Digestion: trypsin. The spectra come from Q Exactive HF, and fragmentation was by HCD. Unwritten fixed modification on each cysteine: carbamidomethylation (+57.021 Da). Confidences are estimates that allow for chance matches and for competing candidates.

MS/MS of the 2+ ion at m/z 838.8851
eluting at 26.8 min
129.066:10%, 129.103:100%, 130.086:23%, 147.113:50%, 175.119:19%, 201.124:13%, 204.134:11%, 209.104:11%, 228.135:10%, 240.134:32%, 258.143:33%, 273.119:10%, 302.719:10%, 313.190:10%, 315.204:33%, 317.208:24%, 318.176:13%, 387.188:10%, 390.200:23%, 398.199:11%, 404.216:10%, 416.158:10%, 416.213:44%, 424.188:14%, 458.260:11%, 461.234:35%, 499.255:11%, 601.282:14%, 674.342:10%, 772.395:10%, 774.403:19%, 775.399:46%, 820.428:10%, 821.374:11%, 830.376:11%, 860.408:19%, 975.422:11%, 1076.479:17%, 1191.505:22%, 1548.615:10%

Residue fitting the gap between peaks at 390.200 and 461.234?
Gap of 71.034 observed, consistent with residue mass 71.037 for alanine (A).

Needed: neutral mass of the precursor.
Applying (m/z − 1.00728) × 2 yields 1675.756 Da.

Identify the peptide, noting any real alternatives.
KEEVDTN(+0.98)GENVANEK
Conf.: very high, 98%

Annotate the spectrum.
ion	m/z
y1-H2O	129.103
y1-NH3	130.086
y1	147.113
b2-H2O	240.134
b2	258.143
b3	387.188
y3	390.200
y4	461.234
b5	601.282
y6	674.342
precursor-NH3^2	830.376
y8	860.408
y9	975.422
y10	1076.479
y11	1191.505

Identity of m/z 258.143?
The ion at m/z 258.143 is b2, corresponding to the first 2 residues (KE), charge 1+.

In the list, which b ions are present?
b2, b3 and b5.

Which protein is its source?
A-to-I RNA editing regulator adr-1 (adr-1, Q9U3D6, Caenorhabditis elegans), residues 348 to 362.

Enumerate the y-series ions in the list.
y1, y3, y4, y6, y8, y9, y10 and y11.